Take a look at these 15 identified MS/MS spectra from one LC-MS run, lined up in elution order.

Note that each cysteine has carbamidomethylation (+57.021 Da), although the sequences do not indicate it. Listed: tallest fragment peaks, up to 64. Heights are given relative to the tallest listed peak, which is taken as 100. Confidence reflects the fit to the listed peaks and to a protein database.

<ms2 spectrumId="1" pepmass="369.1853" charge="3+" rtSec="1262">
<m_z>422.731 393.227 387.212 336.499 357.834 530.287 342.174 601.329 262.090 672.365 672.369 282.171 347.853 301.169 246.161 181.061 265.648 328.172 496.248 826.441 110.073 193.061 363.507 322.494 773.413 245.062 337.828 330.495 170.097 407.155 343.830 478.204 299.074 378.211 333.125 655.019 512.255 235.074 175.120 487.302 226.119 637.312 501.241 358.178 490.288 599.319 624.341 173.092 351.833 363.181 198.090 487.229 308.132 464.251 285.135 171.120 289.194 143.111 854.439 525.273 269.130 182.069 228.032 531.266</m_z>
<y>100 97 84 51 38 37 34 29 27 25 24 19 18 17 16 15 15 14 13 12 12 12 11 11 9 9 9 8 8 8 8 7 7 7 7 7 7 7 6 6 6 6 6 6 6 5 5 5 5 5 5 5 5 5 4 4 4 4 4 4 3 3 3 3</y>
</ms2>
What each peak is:
175.120 y1 +R
246.161 y2 +A
393.227 y3 +F
530.287 y4 +H
265.648 y4++
601.329 y5 +A
301.169 y5++
672.365 y6 +A
773.413 y7 +T
387.212 y7++
422.731 y8++ +A
496.248 y9++ +M[Oxidation]
262.090 b2 +NM[Oxidation]
333.125 b3 +A
328.172 y6-NH3++
378.211 y7-H2O++
826.441 y8-H2O
464.251 y9-CH4SO++
198.090 b2-CH4SO
245.062 b2-NH3
512.255 b6-CH4SO
363.181 p-H2O+++
363.507 p-NH3+++
110.073 immonium H
Hits:
1. NM[Oxidation]ATAAHFAR - 99%
Theoretical neutral mass: 1104.5135 Da | Cleavages seen: 9 of 9 | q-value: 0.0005

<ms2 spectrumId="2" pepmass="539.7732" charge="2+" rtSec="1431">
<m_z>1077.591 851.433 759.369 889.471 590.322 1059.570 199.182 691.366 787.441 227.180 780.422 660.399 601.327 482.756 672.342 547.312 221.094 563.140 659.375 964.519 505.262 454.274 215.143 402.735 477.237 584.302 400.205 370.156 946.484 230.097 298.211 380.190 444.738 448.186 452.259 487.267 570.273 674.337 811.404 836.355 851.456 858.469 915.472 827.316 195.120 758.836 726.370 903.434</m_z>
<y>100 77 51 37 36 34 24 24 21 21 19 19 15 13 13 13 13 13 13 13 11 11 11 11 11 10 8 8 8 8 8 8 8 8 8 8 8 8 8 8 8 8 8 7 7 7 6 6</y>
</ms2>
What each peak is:
487.267 y4
672.342 y6 +AN
759.369 y7 +S
380.190 y7++
915.472 y9 +GV
221.094 b2 +YG
Hits:
1. YGVSANSPQR - 90%
Theoretical neutral mass: 1077.5203 Da | Cleavages seen: 5 of 9 | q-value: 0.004 | Protein's organism: Arabidopsis thaliana

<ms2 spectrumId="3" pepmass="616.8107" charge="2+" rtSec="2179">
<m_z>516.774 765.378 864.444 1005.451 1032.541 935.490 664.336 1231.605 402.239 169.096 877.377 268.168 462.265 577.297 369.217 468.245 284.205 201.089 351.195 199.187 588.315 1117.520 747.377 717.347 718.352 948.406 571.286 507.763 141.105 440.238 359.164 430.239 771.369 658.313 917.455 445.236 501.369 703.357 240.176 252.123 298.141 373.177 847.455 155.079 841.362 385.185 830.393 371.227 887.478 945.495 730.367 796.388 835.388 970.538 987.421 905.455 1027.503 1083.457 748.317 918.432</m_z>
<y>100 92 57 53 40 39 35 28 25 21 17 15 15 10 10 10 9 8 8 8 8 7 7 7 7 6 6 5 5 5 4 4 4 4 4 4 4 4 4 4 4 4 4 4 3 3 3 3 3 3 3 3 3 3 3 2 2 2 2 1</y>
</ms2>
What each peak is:
462.265 y4
577.297 y5 +D
664.336 y6 +S
765.378 y7 +T
864.444 y8 +V
935.490 y9 +A
1032.541 y10 +P
516.774 y10++
201.089 b2 +AE
298.141 b3 +P
468.245 b5 +AV
771.369 b8 +TSD
445.236 y4-NH3
747.377 y7-H2O
917.455 y9-H2O
507.763 y10-H2O++
268.168 int. PAV
369.217 int. PAVT
Hits:
1. AEPAVTSDSLSR - 99%
Theoretical neutral mass: 1231.6044 Da | Cleavages seen: 7 of 11 | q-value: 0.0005

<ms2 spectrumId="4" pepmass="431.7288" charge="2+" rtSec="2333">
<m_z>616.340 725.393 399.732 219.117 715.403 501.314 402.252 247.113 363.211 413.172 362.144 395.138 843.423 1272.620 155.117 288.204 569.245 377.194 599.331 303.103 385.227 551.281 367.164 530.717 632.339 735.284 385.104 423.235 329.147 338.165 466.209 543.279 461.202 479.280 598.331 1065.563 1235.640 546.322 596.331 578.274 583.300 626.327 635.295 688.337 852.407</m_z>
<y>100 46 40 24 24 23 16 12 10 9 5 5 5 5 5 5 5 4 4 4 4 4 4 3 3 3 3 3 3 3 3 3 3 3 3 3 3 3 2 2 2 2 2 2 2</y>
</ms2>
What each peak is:
288.204 y2 +LR
402.252 y3 +N
501.314 y4 +V
616.340 y5 +D
715.403 y6 +V
247.113 b2 +M[Oxidation]V
362.144 b3 +D
461.202 b4 +V
688.337 b6 +NL
598.331 y5-H2O
219.117 a2
329.147 int. DVN
Hits:
1. M[Oxidation]VDVNLR - 99%
Theoretical neutral mass: 861.4378 Da | Cleavages seen: 6 of 6 | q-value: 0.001

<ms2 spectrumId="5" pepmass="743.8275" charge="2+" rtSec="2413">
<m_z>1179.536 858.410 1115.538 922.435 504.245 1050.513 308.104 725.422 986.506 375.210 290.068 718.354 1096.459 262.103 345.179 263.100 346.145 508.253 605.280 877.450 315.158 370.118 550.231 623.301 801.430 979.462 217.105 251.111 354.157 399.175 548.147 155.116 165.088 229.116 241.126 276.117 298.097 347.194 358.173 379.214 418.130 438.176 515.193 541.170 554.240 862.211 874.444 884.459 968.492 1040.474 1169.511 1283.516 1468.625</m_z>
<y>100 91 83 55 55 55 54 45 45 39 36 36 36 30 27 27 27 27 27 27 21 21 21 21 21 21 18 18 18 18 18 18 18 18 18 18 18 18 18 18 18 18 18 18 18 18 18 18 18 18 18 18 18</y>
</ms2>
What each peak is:
504.245 y4
605.280 y5 +T
922.435 y8 +GM[Oxidation]L
1179.536 y10 +EQ
308.104 b2 +FC
358.173 y3-NH3
1115.538 y10-CH4SO
Hits:
1. FCEQGM[Oxidation]LTEAER - 90%
Theoretical neutral mass: 1485.6228 Da | Cleavages seen: 4 of 11 | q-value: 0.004

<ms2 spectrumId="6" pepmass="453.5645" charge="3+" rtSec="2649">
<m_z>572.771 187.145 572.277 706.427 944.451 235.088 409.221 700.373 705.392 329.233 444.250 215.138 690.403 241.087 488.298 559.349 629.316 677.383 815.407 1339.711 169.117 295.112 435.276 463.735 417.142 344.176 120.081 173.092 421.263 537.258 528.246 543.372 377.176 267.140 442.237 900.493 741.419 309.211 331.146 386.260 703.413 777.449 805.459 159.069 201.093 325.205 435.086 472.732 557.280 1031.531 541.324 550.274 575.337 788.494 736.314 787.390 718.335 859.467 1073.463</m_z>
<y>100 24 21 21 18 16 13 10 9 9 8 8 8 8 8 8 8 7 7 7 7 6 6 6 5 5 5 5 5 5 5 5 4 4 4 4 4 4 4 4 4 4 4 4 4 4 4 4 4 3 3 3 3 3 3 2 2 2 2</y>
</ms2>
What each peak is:
409.221 y3 +FSR
572.277 y4 +Y
700.373 y5 +K
815.407 y6 +D
944.451 y7 +E
472.732 y7++
537.258 y8++ +E
572.771 y9++ +A
629.316 y10++ +I
215.138 b2 +TI
787.390 b7
528.246 y8-H2O++
187.145 a2
120.081 immonium F
Hits:
1. TIAEEDKYFSR - 99%
Theoretical neutral mass: 1357.6514 Da | Cleavages seen: 8 of 10 | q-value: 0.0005

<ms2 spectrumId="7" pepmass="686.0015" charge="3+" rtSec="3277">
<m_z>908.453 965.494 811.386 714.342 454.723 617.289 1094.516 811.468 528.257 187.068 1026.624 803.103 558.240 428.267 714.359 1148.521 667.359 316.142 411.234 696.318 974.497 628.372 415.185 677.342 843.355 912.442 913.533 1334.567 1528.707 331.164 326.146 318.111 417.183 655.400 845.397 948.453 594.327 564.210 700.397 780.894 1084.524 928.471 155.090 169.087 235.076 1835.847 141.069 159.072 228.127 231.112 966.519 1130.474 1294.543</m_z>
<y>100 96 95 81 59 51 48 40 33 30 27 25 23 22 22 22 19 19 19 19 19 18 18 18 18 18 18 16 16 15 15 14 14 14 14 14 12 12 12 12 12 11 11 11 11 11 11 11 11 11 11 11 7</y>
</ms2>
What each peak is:
617.289 y5
714.342 y6 +P
811.386 y7 +P
908.453 y8 +P
454.723 y8++
1094.516 y10 +EG
1528.707 y14
187.068 b2 +GE
415.185 b4 +EV
528.257 b5 +I
1148.521 b11
696.318 y6-H2O
948.453 y9-NH3
235.076 int. SM[Oxidation]
Hits:
1. GEEVISM[Oxidation]TVEGPPPPEESR - 90%
Theoretical neutral mass: 2054.9467 Da | Cleavages seen: 8 of 18 | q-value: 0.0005

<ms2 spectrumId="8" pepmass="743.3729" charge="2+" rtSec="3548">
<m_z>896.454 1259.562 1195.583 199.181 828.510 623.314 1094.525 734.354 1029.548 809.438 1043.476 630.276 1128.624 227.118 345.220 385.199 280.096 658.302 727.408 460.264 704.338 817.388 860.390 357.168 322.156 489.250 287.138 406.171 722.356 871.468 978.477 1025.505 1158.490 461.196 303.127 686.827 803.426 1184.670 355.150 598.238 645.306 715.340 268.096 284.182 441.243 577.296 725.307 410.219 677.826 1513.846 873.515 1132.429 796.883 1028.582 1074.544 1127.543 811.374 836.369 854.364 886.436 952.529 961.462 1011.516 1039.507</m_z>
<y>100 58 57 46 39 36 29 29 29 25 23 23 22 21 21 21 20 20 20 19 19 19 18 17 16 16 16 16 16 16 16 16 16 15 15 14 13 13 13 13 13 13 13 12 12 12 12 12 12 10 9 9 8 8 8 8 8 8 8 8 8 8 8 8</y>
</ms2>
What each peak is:
345.220 y3 +VAR
623.314 y5 +YD
896.454 y8 +SSV
1043.476 y9 +M[Oxidation]
1158.490 y10 +D
1259.562 y11 +T
630.276 y11++
686.827 y12++ +L
677.826 y12-H2O++
199.181 a2
734.354 p-H2O++
Hits:
1. ILTDM[Oxidation]SSVYDVAR - 99%
Theoretical neutral mass: 1484.7181 Da | Cleavages seen: 7 of 12 | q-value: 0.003 | Protein's organism: Arabidopsis thaliana

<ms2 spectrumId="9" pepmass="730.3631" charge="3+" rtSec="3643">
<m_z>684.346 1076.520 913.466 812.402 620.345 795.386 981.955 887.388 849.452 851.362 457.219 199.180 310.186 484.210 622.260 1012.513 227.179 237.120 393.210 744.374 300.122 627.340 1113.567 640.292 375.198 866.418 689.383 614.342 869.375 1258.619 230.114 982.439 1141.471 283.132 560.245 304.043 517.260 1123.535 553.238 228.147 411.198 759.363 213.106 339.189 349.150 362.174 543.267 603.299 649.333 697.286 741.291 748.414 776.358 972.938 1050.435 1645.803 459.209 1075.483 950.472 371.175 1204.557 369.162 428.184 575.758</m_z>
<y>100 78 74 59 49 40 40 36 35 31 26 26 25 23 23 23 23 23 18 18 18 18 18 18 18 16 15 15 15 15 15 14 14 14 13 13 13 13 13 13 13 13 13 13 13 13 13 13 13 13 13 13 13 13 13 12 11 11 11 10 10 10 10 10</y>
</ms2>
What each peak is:
457.219 y3 +M[Oxidation]YK
684.346 y6 +GGL
812.402 y7 +Q
913.466 y8 +T
1076.520 y9 +Y
981.955 y18++
227.179 b2 +IL
1113.567 b11
620.345 y6-CH4SO
795.386 y7-NH3
849.452 y8-CH4SO
972.938 y18-H2O++
1258.619 b12-H2O
199.180 a2
300.122 int. PDS
484.210 int. PDSPS
Hits:
1. ILPDSPSSSTQYTQGGLM[Oxidation]YK - 90%
Theoretical neutral mass: 2188.0358 Da | Cleavages seen: 6 of 19 | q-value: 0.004

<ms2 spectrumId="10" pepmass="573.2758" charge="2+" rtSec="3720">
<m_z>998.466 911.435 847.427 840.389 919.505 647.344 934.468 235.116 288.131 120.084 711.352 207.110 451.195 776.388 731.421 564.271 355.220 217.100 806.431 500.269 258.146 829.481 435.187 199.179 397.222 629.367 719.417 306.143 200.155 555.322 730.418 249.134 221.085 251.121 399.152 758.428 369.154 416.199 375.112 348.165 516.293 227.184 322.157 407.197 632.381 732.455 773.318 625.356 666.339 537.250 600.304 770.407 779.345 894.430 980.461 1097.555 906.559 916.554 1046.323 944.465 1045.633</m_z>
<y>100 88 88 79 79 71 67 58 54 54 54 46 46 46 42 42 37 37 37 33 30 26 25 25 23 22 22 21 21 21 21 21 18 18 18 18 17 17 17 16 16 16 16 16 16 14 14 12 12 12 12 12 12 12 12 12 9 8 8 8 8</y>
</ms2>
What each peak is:
322.157 y2 +M[Oxidation]R
451.195 y3 +E
564.271 y4 +I
711.352 y5 +F
840.389 y6 +E
911.435 y7 +A
998.466 y8 +S
306.143 b3 +FSA
435.187 b4 +E
776.388 y6-CH4SO
847.427 y7-CH4SO
934.468 y8-CH4SO
980.461 y8-H2O
217.100 b2-H2O
288.131 b3-H2O
207.110 a2
Hits:
1. FSAEFIEM[Oxidation]R - 99%
Theoretical neutral mass: 1144.5223 Da | Cleavages seen: 7 of 8 | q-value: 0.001

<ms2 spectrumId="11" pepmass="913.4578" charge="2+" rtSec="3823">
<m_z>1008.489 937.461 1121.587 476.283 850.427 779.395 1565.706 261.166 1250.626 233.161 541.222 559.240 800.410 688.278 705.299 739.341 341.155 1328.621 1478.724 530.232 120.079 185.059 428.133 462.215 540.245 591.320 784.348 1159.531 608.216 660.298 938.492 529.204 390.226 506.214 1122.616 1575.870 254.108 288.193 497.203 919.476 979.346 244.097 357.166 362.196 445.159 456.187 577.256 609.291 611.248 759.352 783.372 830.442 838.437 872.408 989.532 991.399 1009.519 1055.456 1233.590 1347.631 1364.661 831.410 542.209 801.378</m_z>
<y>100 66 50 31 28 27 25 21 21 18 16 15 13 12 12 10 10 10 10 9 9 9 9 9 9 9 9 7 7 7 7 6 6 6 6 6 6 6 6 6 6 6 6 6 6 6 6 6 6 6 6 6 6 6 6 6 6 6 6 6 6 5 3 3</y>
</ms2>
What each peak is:
476.283 y4
591.320 y5 +D
779.395 y7 +ST
850.427 y8 +A
937.461 y9 +S
1008.489 y10 +A
1121.587 y11 +L
1250.626 y12 +E
1364.661 y13 +N
1478.724 y14 +N
783.372 y15++ +S
1233.590 y12-NH3
1347.631 y13-NH3
831.410 y16-NH3++
801.378 b7-NH3
872.408 b8-NH3
233.161 a2
120.079 immonium F
Hits:
1. FLSNNELASASTDSTLR - 99%
Theoretical neutral mass: 1824.8854 Da | Cleavages seen: 11 of 16 | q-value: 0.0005

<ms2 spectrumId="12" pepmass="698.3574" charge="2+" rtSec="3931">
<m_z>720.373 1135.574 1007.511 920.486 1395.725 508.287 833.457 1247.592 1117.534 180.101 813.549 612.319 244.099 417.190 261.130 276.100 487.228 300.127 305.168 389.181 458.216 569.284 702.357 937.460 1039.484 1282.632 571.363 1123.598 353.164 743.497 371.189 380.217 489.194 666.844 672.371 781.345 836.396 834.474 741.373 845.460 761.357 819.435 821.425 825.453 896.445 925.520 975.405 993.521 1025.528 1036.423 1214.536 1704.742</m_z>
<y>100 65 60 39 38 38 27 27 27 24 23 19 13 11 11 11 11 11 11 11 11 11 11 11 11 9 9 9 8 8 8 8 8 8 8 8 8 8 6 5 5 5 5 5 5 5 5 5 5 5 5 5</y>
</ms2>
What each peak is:
508.287 y4
720.373 y6 +PD
833.457 y7 +L
920.486 y8 +S
1007.511 y9 +S
1135.574 y10 +Q
1282.632 y11 +M[Oxidation]
261.130 b2 +IM[Oxidation]
389.181 b3 +Q
702.357 y6-H2O
458.216 b4-H2O
276.100 int. M[Oxidation]Q
Hits:
1. IM[Oxidation]QSSLPDSVFR - 99%
Theoretical neutral mass: 1394.6864 Da | Cleavages seen: 7 of 11 | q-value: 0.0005

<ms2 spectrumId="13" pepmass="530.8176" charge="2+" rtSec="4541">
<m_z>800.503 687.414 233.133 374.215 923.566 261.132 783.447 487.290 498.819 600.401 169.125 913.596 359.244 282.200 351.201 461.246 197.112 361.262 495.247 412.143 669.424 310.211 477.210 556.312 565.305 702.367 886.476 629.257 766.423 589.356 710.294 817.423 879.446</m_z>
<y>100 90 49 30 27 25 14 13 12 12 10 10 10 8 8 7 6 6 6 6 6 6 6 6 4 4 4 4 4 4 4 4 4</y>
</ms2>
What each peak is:
359.244 y3 +ALR
487.290 y4 +Q
687.414 y6 +SI
800.503 y7 +L
913.596 y8 +L
261.132 b2 +M[Oxidation]L
374.215 b3 +L
461.246 b4 +S
556.312 b5-H2O
233.133 a2
498.819 p-CH4SO++
Hits:
1. M[Oxidation]LLSIQALR - 99%
Theoretical neutral mass: 1059.6111 Da | Cleavages seen: 6 of 8 | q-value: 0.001

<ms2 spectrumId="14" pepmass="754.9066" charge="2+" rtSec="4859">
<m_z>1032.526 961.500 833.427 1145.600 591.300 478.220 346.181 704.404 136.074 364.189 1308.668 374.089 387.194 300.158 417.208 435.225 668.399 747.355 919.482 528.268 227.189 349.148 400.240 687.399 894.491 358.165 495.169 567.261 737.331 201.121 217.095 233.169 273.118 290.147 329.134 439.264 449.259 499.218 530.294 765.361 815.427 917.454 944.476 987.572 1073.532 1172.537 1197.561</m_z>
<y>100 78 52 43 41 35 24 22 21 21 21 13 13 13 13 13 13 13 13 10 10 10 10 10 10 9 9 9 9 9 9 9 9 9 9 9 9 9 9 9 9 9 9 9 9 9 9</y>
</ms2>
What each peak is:
290.147 y2 +DR
478.220 y4 +ST
591.300 y5 +I
704.404 y6 +L
833.427 y7 +E
961.500 y8 +Q
1032.526 y9 +A
1145.600 y10 +L
1308.668 y11 +Y
201.121 b2 +LS
364.189 b3 +Y
273.118 y2-NH3
815.427 y7-H2O
944.476 y8-NH3
346.181 b3-H2O
530.294 b5-H2O
136.074 immonium Y
Hits:
1. LSYLAQELISTDR - 99%
Theoretical neutral mass: 1507.7882 Da | Cleavages seen: 9 of 12 | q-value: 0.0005

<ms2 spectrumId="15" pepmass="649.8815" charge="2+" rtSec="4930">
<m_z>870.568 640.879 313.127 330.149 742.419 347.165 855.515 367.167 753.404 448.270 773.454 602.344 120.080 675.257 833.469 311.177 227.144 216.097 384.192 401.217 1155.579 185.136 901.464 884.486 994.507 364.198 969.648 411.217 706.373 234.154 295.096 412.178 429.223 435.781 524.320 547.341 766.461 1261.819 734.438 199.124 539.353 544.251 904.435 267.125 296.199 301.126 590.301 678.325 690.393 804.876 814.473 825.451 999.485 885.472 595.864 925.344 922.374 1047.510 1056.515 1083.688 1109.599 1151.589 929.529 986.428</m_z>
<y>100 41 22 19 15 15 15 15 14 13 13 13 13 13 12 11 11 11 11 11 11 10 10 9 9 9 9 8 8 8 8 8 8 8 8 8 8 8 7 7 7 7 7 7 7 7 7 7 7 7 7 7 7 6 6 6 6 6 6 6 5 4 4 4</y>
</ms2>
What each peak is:
448.270 y4
547.341 y5 +V
870.568 y8 +PLL
435.781 y8++
969.648 y9 +V
1083.688 y10 +N
216.097 b2 +QS
412.178 b4-NH3
640.879 p-H2O++
Hits:
1. QSNVPLLVTLSK - 85%
2. something else - 15%
Theoretical neutral mass: 1297.7606 Da | Cleavages seen: 5 of 11 | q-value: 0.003

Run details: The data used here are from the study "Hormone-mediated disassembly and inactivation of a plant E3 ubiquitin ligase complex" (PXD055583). Source species: Arabidopsis thaliana. Proteins were cut into peptides with trypsin. Tandem mass spectra were obtained on TripleTOF 5600.